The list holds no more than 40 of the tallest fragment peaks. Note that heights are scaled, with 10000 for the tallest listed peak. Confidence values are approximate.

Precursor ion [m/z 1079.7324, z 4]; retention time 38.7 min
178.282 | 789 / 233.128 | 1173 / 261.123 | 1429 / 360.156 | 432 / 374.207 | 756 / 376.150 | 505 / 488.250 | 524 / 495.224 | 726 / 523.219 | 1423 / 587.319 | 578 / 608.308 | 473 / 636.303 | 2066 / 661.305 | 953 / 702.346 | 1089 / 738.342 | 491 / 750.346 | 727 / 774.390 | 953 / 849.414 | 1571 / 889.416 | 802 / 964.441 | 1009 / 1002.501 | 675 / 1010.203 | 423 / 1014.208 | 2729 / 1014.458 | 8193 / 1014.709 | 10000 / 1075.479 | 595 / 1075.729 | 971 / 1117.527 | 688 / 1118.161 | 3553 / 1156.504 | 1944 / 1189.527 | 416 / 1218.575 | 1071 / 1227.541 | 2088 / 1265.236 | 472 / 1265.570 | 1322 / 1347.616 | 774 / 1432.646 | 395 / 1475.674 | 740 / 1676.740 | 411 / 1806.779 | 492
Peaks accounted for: 661.305 -> y5+, 774.390 -> y6+ +L, 889.416 -> y7+ +D, 1002.501 -> y8+ +L, 1117.527 -> y9+ +D, 1218.575 -> y10+ +T, 1347.616 -> y11+ +E, 1475.674 -> y13+ +GA, 738.342 -> y13++, 1806.779 -> y16+ +TDD, 1676.740 -> y30++, 1118.161 -> y30+++, 1156.504 -> y31+++ +D, 1189.527 -> y32+++ +V, 1227.541 -> y33+++ +N, 1265.236 -> y34+++ +I, 1014.208 -> y36++++ +PY, 360.156 -> b3+ +FDP, 523.219 -> b4+ +Y, 636.303 -> b5+ +I, 750.346 -> b6+ +N, 849.414 -> b7+ +V, 964.441 -> b8+ +D, 495.224 -> a4+, 608.308 -> a5+, 1075.479 -> precursor-NH3++++, 233.128 -> internal PY-CO, 261.123 -> internal PY, 374.207 -> internal PYI, 376.150 -> internal DPY, 488.250 -> internal PYIN, 587.319 -> internal PYINV, 702.346 -> internal PYINVD, 1014.458 -> y36++++ M+1, 1014.709 -> y36++++ M+2, 1075.729 -> precursor-NH3++++ M+1, 1265.570 -> y34+++ M+1
Candidate: FDPYINVDPGTM[Oxidation]SPYQHGEVFVTDDGAETDLDLGHYER
Est. probability: 0.90
Other candidates: none
Modifications: oxidation on M12
Formula: C190H271N47O67S
Share of listed intensity explained: 97%
Bonds covered: 16 of 37
From protein: CTP synthase (pyrG, P13242)
Precursor neutral mass: 4314.900 Da
Stretches of unproven order: F1-D2, P9-V22, T23-D25, G26-A27, G34-R38

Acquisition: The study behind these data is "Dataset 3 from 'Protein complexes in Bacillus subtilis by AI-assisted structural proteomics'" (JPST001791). Source species: Bacillus subtilis subsp. subtilis str. 168. The enzyme used for digestion was trypsin. Instrument used: Orbitrap Fusion Lumos.